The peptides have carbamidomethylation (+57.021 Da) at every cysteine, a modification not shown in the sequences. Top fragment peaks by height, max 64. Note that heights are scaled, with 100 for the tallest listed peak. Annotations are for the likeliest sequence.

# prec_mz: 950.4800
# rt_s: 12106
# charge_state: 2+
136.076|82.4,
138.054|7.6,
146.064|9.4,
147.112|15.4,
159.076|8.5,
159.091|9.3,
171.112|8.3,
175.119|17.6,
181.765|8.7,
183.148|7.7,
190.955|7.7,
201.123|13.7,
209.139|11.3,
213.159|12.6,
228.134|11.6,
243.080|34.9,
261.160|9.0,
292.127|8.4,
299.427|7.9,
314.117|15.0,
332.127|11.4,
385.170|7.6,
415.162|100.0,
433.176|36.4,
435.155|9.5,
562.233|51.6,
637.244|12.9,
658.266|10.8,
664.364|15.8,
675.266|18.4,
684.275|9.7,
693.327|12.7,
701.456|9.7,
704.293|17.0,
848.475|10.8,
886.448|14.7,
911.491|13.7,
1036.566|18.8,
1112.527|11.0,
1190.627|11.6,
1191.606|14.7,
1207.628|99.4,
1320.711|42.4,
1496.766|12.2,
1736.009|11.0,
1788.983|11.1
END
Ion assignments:
b4-18 415.162
y11 1207.628
b5-18 562.233
y12 1320.711
b4 433.176
b2-18 243.080
y9 1036.566
y5 664.364
y1 147.112
b3-18 314.117
b6 693.327
b3 332.127
a1 146.064
internal FI 261.160
internal SA 159.076
internal IG 171.112
Sequences that fit:
#1 [Acetyl]-MSATFIGNSTAIQELFK (confidence 99%)
Calculated monoisotopic mass: 1898.9448 Da; Explained intensity: 54%; Precursor neutral mass: 1898.945 Da

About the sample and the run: Sample organism: Homo sapiens. Conditions of this sample: material: cultured cells; medium: RPMI 1640 with 10% fetal calf serum. Protease: trypsin. Fragmented by HCD.